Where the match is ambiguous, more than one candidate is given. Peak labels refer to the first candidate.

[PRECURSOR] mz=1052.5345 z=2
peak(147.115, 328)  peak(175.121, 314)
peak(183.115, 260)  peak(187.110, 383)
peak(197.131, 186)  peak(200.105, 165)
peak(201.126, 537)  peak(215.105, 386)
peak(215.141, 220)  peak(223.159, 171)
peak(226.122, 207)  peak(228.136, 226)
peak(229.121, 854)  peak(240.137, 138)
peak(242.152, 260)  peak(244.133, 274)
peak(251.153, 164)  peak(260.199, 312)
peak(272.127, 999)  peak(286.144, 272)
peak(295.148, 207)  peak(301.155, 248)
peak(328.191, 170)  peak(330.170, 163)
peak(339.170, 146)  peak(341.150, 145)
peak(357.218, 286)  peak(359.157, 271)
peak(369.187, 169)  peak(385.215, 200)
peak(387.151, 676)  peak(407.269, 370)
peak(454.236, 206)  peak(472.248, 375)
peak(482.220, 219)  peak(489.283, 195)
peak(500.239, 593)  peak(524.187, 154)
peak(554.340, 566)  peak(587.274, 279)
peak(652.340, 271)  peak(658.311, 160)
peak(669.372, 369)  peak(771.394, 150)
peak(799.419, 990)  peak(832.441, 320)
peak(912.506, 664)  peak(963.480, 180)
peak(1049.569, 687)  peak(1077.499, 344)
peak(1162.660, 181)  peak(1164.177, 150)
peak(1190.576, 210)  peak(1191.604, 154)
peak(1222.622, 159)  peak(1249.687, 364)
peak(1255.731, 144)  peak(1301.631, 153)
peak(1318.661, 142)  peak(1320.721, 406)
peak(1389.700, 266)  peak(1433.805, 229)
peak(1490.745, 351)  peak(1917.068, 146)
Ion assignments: y1+ 147.115, a2+ 201.126, b2+ 229.121, y2+ 260.199, int(DVG) 272.127, int(GDI) 286.144, int(TAQ) 301.155, b3+ 328.191, int(DIT) 330.170, a4+ 357.218, b4+ 385.215, int(DVGD) 387.151, y3+ 407.269, a5+ 472.248, b5-H2O+ 482.220, b5+ 500.239, int(NMYD) 524.187, y4+ 554.340, y5-NH3+ 652.340, y5+ 669.372, y6+ 832.441, y7+ 963.480, y8+ 1077.499, y10-NH3+ 1301.631, y10+ 1318.661, y11+ 1389.700, y12+ 1490.745
Shortlist:
* IDVGDITAQINMYDFFIK as its M+1 isotope (prob. 0.90)
Mods: none; Calculated mass: 2102.0394 Da; Intensity explained: 50%; Backbone bonds with an ion: 15 of 17; Measured neutral mass: 2103.054 Da (M+1 peak)

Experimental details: Organism(s): Borreliella burgdorferi. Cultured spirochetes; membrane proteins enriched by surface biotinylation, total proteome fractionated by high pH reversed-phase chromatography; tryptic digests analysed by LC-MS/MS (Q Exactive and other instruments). Sample details: strain: B31; time: stationary phase; method: Q Exactive.